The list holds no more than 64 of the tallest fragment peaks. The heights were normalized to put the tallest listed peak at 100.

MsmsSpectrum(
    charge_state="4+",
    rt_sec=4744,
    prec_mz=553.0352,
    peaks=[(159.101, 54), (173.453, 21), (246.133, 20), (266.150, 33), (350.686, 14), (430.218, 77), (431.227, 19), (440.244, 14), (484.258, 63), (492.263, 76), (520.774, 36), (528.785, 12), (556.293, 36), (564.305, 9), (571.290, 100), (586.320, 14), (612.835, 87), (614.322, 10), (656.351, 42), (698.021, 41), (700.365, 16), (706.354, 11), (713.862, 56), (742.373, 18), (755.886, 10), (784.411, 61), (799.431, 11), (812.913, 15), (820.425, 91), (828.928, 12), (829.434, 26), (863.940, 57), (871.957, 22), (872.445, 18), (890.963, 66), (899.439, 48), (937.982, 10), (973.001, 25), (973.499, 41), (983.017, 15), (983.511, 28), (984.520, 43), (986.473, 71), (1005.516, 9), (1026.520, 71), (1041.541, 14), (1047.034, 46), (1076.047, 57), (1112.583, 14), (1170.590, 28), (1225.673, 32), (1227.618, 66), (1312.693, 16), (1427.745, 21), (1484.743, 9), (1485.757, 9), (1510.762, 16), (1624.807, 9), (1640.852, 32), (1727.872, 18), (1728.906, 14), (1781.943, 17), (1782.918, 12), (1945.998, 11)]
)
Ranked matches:
#1 TFAFSRGDSLAGSPVNRSPSR - almost certain
Calculated monoisotopic mass: 2208.1036 Da
Matched intensity: 83%
Bonds covered: 17 of 20
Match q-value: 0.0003
Protein: Metal transporter (Cnnm1, A0A286YDL2)
Location: 733-753
Species: Mus musculus
Order not shown by the fragments: A3-F4, S13-P14, S18-P19
Fragment ions:
z1+: 159.101
z2+: 246.133
z4+: 430.218
z5+: 586.320
z6+: 700.365
z6++: 350.686
z7+: 799.431
z9+: 983.511
z9++: 492.263
z10++: 520.774
z11++: 556.293
z12++: 612.835
z13++: 656.351
z14++: 713.862
z15++: 742.373
z16++: 820.425
z17++: 863.940
z19++: 973.001
z20+++: 698.021
c2+: 266.150
c4+: 484.258
c5+: 571.290
c7+: 784.411
c8+: 899.439
c9+: 986.473
c11+: 1170.590
c12+: 1227.618
c14++: 706.354
c15+: 1510.762
c15++: 755.886
c16+: 1624.807
c16++: 812.913
c17++: 890.963
c20++: 1026.520
z4+H+: 431.227
z9+H+: 984.520
z10+H+: 1041.541
z11+H+: 1112.583
z12+H+: 1225.673
z13+H+: 1312.693
z15+H+: 1484.743
z16+H+: 1640.852
z19+H+: 1945.998
z19++ iso1: 973.499
z15+H+ iso1: 1485.757

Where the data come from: Source species: Mus musculus. Experimental condition: run type: fraction series; strain: C57BL/6; material: cerebellum; extract: synaptosome fraction; treatment: DSSO cross-linking; fraction: SCX fraction 19. The peptides come from proteins digested with trypsin. Mass spectrometer: LTQ Orbitrap Elite. Fragmentation method: ETD.